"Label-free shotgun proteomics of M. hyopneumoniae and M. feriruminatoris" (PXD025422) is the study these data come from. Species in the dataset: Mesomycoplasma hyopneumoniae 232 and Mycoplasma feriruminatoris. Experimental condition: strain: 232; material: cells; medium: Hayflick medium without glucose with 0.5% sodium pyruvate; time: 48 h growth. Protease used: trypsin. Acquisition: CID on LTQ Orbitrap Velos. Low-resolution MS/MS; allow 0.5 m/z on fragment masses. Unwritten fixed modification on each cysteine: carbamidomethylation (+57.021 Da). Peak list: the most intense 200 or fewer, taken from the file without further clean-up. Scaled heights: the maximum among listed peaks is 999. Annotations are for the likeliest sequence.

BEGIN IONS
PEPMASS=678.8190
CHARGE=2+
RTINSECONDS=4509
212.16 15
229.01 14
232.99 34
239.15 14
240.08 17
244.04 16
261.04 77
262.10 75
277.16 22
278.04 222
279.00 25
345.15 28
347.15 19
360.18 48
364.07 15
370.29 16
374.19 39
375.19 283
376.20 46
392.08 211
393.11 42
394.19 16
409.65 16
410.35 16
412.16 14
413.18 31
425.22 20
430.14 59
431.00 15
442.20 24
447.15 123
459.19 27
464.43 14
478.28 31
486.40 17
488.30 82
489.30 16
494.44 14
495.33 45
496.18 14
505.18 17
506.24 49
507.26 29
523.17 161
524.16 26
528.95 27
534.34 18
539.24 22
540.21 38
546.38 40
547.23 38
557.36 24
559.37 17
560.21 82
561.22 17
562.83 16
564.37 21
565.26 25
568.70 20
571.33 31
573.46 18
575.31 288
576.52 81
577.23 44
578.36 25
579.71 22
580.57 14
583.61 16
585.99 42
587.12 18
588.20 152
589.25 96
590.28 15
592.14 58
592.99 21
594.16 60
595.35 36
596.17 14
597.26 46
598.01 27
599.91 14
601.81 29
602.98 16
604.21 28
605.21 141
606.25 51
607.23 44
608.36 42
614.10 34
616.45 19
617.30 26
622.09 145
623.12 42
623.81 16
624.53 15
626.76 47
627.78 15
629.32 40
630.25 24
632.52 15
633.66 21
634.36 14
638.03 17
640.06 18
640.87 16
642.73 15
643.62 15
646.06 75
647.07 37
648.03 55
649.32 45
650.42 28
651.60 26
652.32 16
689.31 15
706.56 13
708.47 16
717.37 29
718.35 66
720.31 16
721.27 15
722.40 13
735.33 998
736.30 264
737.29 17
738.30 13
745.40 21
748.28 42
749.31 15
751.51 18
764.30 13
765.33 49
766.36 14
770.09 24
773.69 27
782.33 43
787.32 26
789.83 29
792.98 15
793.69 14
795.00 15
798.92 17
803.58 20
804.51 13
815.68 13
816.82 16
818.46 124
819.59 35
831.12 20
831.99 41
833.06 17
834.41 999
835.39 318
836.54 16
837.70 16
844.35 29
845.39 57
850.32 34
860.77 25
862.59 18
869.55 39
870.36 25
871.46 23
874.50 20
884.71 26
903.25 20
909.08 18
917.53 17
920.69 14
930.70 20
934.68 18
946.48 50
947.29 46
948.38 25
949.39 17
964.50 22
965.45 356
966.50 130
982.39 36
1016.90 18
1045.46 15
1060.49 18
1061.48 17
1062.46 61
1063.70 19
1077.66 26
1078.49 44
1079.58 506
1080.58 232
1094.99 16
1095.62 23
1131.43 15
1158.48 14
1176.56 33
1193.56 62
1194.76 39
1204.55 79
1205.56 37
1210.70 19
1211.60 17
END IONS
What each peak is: 262.10 is y2; 375.19 is y3; 488.30 is y4; 575.31 is y5; 735.33 is y6; 834.41 is y7; 965.45 is y8; 1079.58 is y9; 278.04 is b2; 392.08 is b3; 523.17 is b4; 622.09 is b5; 782.33 is b6; 982.39 is b8; 717.37 is y6-H2O; 718.35 is y6-NH3; 1062.46 is y9-NH3; 261.04 is b2-NH3; 374.19 is b3-H2O; 506.24 is b4-NH3; 604.21 is b5-H2O; 605.21 is b5-NH3; 765.33 is b6-NH3; 1078.49 is b9-NH3; 376.20 is y3 isotope; 393.11 is b3 isotope; 489.30 is y4 isotope; 524.16 is b4 isotope; 606.25 is b5-NH3 isotope; 623.12 is b5 isotope; 736.30 is y6 isotope; 766.36 is b6-NH3 isotope; 835.39 is y7 isotope; 966.50 is y8 isotope; 1080.58 is y9 isotope
Top candidate: YNNMVCSILDK (firm, 99%)
PTMs: only the fixed ones
Chemical formula: C57H93N15O19S2
Monoisotopic mass: 1355.6214 Da
Precursor mass error: +1.5 ppm
Share of listed intensity explained: 57%
Bonds covered: 8 of 10
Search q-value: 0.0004